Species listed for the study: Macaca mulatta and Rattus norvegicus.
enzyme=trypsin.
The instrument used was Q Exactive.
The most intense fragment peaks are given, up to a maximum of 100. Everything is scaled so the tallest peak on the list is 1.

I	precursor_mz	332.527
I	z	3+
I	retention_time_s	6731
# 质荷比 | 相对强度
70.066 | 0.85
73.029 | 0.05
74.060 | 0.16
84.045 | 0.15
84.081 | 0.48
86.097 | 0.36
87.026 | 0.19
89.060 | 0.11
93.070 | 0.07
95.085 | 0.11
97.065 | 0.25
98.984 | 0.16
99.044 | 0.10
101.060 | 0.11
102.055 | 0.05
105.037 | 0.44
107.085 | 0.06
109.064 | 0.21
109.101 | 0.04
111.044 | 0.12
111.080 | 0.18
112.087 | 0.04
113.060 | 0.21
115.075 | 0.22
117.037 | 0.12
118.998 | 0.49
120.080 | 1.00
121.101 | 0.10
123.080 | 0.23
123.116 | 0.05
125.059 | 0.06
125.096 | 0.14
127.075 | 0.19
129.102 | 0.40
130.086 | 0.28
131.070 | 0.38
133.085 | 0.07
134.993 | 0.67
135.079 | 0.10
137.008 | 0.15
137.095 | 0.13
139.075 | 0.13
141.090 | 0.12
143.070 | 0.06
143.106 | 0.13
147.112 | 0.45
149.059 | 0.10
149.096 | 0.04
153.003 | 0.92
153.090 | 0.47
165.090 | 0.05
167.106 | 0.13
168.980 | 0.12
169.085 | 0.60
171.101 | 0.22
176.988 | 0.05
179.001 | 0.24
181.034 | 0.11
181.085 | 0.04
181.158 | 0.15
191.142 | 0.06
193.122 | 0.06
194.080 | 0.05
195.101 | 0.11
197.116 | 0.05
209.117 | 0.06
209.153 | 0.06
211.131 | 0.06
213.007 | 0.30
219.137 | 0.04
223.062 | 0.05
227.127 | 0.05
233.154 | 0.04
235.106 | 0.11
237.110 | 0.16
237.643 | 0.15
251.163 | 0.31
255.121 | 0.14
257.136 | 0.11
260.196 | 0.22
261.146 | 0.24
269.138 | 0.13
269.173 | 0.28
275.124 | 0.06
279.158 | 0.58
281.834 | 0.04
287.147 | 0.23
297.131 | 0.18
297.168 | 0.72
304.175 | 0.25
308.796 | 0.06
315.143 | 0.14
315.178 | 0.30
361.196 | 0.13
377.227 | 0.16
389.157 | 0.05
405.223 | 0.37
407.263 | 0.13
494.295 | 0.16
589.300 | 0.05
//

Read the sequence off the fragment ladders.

A neutral mass of 994.559 Da follows from the precursor at m/z 332.527 with charge 3+.

We read the y series from the C-terminus, starting from water plus a proton (19.018):
y1 147.112: +128.094 = K
y2 260.196: +113.084 = L/I
y3 407.263: +147.067 = F
y4 494.295: +87.032 = S
From the last y ion to the intact peptide (MH+): 501.27 = an unassigned stretch

b series read N-terminus first; origin at a proton (1.007):
b2 304.175: +303.168 = possibly F + R
b3 405.223: +101.048 = T

Between the cleavages of b 405.223 and y 494.295, by the precursor mass: 97.06 = P

Result: [gap 303.168]TPSFLK, incomplete where a mass is shown. I and L are not distinguished.

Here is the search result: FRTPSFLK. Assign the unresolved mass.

303.168 = FR (calculated 303.170)
The whole peptide comes to 994.560 Da, against 994.559 measured.

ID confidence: 99%
Fragment ions: {"120.08": "imm. F", "70.07": "imm. P", "84.08": "imm. K-NH3", "147.11": "y1", "129.10": "y1-H2O", "405.22": "b3", "86.10": "imm. L/I", "130.09": "y1-NH3", "304.18": "b2", "287.15": "b2-NH3", "260.20": "y2", "494.30": "y4", "377.23": "a3", "74.06": "y1(2+)", "407.26": "y3", "112.09": "imm. R-NH3"}